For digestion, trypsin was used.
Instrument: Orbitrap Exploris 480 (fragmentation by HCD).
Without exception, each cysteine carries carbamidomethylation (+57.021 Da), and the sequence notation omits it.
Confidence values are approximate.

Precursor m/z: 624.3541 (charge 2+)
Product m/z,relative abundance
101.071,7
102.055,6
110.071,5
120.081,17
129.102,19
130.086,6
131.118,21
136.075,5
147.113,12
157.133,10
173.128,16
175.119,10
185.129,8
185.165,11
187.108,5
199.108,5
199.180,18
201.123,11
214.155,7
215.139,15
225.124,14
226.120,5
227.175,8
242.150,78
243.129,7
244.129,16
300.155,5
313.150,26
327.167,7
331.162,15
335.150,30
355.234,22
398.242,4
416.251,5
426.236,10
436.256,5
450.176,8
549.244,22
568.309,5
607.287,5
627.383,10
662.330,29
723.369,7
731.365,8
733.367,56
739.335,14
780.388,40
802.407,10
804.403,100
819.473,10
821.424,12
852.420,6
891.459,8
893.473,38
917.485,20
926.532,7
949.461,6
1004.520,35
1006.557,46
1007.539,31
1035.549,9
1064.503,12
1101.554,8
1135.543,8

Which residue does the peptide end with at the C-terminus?
K, lysine.

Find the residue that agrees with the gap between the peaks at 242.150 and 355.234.
The gap is 113.084, which matches leucine or isoleucine (L/I), residue mass 113.084.

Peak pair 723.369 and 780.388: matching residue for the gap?
The difference is 57.019, which corresponds to glycine (G), residue mass 57.021.

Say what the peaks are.
Imm-Q 101.07; Imm-E 102.06; Imm-F 120.08; y1-H2O 129.10; y1-NH3 130.09; y1 147.11; y2-NH3 201.12; a2 214.16; b2-NH3 225.12; b2 242.15; b3 355.23; y4 436.26; y7 723.37; y8 780.39; y9 893.47; y10 1006.56

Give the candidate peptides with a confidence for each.
LQILGGTEFAAK
P(correct): 99%
Further peaks fit a co-eluting peptide: SGVSIAAIVDCR, 2+, precursor 624.32. Ions: y1 175.12; b3 244.13; b4 331.16; y2 335.15; y3 450.18; y4 549.24; y5 662.33; y6 733.37; y7 804.40; y8 917.49; y9 1004.52